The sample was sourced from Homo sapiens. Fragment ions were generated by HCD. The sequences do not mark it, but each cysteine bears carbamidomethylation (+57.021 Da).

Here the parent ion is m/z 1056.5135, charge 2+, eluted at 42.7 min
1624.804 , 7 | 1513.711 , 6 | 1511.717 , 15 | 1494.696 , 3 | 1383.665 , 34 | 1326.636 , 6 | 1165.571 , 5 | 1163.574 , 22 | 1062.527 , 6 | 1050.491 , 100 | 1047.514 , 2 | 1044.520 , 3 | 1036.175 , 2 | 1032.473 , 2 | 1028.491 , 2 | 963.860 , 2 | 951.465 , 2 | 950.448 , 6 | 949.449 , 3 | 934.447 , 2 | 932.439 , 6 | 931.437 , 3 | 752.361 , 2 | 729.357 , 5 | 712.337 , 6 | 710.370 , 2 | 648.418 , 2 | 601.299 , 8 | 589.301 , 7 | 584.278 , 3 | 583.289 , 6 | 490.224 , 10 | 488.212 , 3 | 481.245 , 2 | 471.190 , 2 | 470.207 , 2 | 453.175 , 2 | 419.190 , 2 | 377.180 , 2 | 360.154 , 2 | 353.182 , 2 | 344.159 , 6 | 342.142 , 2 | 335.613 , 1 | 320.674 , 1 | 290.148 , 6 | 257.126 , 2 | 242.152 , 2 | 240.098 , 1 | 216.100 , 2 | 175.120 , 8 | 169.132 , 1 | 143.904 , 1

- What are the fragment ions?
  175.12 → y1 +R
290.15 → y2 +D
419.19 → y3 +E
490.22 → y4 +A
589.30 → y5 +V
752.36 → y6 +Y
1050.49 → y9 +PSN
1163.57 → y10 +I
1326.64 → y11 +Y
1383.67 → y12 +G
1511.72 → y13 +Q
1624.80 → y14 +L
360.15 → b4
488.21 → b5 +Q
601.30 → b6 +L
729.36 → b7 +Q
949.45 → b9 +GY
1062.53 → b10 +I
1032.47 → y9-H2O
1494.70 → y13-NH3
342.14 → b4-H2O
470.21 → b5-H2O
471.19 → b5-NH3
583.29 → b6-H2O
712.34 → b7-NH3
931.44 → b9-H2O
1044.52 → b10-H2O
1047.51 → parent-H2O++
216.10 → int. SQ
242.15 → int. QL
257.13 → int. QQ
344.16 → int. SQQ

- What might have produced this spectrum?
  GSSQQLQGYIPSNYVAEDR [very high]

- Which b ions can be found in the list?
  b4, b5, b6, b7, b9 and b10.